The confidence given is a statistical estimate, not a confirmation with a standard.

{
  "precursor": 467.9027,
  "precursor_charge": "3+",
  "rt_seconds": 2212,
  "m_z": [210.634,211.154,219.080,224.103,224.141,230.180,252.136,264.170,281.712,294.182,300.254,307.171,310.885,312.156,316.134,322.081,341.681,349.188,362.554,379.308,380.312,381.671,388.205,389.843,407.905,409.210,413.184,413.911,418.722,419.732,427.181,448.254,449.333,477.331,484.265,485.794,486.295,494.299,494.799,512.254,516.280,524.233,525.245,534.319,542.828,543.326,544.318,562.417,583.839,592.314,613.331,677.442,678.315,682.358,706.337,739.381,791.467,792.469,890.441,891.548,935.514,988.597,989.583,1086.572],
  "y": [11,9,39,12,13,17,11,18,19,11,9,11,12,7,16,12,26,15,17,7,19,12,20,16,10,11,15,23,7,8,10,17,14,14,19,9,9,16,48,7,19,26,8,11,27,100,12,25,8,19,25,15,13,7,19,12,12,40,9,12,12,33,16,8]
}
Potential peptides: {"M(ox)APPVDDLS(ph)PK(+4)K(+4)": 0.99}
Chemical formula: C57H89[2H]8N14O22PS; Calculated mass: 1400.6862 Da; Matched intensity: 53%; Backbone bonds with an ion: 5 of 11; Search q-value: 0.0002; Protein: PHD finger protein 3 (PHF3, Q92576); Residues: 1125-1136; Taxon: Homo sapiens; Residues the ladder does not order: M1-A2, D6-S9, P10-K12
Peak labels: 219.080 b2, 230.180 int PK(+4), 252.136 b3-CH4SO, 281.712 y5-H3PO4^2+, 294.182 int PPV, 312.156 int PVD, 316.134 b3, 349.188 b4-CH4SO, 380.312 y3, 409.210 int PPVD, 413.184 b4, 427.181 int PVDD, 448.254 b5-CH4SO, 449.333 y4-H3PO4, 494.799 y9-H3PO4^2+, 512.254 b5, 524.233 int PPVDD, 543.326 y10-H3PO4^2+, 562.417 y5-H3PO4, 592.314 y10^2+, 677.442 y6-H3PO4, 678.315 b7-CH4SO, 792.469 y7-H3PO4, 890.441 y7, 891.548 y8-H3PO4, 988.597 y9-H3PO4, 1086.572 y9

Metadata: The analysed material came from Homo sapiens. Recorded for this sample: strain: Jurkat (CD22BBz CAR clone) co-incubated with NALM6; material: cells; time: 15 min co-incubation; extract: phosphopeptides (TiO2 and Fe-NTA enrichment); fraction: high pH fraction 5. Protein digestion was performed with trypsin. Recorded with HCD fragmentation (instrument: Q Exactive HF-X).